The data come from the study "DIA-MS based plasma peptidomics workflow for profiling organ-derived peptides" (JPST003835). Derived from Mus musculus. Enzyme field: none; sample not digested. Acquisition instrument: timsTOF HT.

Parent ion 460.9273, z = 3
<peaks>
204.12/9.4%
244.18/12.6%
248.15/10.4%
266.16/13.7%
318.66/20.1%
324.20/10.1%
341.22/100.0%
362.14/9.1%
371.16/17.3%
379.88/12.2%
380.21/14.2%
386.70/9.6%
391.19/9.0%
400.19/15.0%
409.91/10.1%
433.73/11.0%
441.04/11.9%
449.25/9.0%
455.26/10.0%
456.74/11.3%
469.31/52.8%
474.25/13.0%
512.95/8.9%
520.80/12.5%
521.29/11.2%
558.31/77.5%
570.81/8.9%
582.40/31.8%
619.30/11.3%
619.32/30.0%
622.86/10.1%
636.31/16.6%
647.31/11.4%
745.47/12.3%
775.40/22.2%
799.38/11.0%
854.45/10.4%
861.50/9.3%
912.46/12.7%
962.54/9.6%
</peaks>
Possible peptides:
* HKPGTDYLKPPK (very strong)
Chemical formula: C64H101N17O17
Theoretical neutral mass: 1379.7561 Da
Precursor mass error: +2.8 ppm
Bond coverage: 6 of 11
Order taken from the database: H1-K2, P3-T5, P10-K12
Interpreted peaks: b(2)-H2O (248.15) | b(2) (266.16) | b(6)²⁺ (318.66) | y(3) (341.22) | internal-PGTD (371.16) | b(7)-H2O²⁺ (391.19) | b(7)²⁺ (400.19) | p-NH3³⁺ (455.26) | b(8)²⁺ (456.74) | y(4) (469.31) | b(5) (521.29) | y(10)²⁺ (558.31) | y(5) (582.40) | b(6) (636.31) | internal-PGTDYL (647.31) | y(6) (745.47) | b(7) (799.38) | b(8) (912.46)